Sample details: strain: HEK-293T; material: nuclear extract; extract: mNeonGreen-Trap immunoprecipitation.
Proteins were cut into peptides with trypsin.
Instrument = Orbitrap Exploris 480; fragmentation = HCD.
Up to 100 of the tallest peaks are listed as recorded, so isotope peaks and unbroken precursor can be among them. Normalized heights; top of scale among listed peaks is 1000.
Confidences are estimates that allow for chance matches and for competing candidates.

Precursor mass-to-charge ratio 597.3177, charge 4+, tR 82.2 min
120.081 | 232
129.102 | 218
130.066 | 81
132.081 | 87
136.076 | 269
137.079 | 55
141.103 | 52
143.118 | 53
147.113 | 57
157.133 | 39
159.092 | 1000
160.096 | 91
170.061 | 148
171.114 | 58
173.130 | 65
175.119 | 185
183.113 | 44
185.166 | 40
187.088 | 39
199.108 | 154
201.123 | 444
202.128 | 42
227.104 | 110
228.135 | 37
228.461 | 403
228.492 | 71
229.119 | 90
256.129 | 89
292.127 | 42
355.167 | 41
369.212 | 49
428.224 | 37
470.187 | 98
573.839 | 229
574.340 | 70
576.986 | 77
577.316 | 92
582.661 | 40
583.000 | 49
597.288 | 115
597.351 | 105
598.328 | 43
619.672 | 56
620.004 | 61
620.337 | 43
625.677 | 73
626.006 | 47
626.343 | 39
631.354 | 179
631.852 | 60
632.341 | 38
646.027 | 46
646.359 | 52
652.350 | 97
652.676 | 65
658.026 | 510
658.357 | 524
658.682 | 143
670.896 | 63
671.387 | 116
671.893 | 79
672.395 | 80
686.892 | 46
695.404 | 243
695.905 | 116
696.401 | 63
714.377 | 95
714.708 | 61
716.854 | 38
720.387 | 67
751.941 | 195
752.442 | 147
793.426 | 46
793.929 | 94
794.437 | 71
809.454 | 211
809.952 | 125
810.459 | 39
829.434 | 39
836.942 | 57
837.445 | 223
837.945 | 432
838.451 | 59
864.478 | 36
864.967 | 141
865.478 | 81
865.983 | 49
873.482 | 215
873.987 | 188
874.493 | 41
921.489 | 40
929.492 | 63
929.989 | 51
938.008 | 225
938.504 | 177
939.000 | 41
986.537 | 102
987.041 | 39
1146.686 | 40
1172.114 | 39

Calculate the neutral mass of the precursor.
The value is 2385.242 Da, the product of (m/z − 1.00728) and 4.

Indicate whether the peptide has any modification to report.
Modifications to report: none.

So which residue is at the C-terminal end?
The residue is arginine (R).

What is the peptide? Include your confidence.
1. DLWPEQDIKDSFQQVILRR: 99%

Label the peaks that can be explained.
175.119 y1 | 1146.686 y9 | 573.839 y9^2 | 631.354 y10^2 | 695.404 y11^2 | 751.941 y12^2 | 809.454 y13^2 | 873.482 y14^2 | 582.661 y14^3 | 938.008 y15^2 | 625.677 y15^3 | 986.537 y16^2 | 658.026 y16^3 | 229.119 b2 | 686.892 y11-NH3^2 | 864.478 y14-H2O^2 | 864.967 y14-NH3^2 | 929.492 y15-NH3^2 | 201.123 a2 | 199.108 internal-PE-CO | 227.104 internal-PE | 228.135 internal-QV | 470.187 internal-PEQD | 120.081 immonium F | 159.092 immonium W | 160.096 immonium W M+1 | 202.128 a2 M+1 | 574.340 y9^2 M+1 | 583.000 y14^3 M+1 | 626.006 y15^3 M+1 | 626.343 y15^3 M+2 | 631.852 y10^2 M+1 | 658.357 y16^3 M+1 | 695.905 y11^2 M+1 | 696.401 y11^2 M+2 | 752.442 y12^2 M+1 | 809.952 y13^2 M+1 | 810.459 y13^2 M+2 | 873.987 y14^2 M+1 | 874.493 y14^2 M+2 | 929.989 y15-NH3^2 M+1 | 938.504 y15^2 M+1 | 939.000 y15^2 M+2 | 987.041 y16^2 M+1

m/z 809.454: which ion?
Assignment for m/z 809.454: y13^2, i.e. the last 13 residues (DIKDSFQQVILRR), charge 2+.

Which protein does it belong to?
Zinc finger protein 714 (ZNF714, Q96N38), residues 56 to 74 (not unique: other genes encoding it, 1).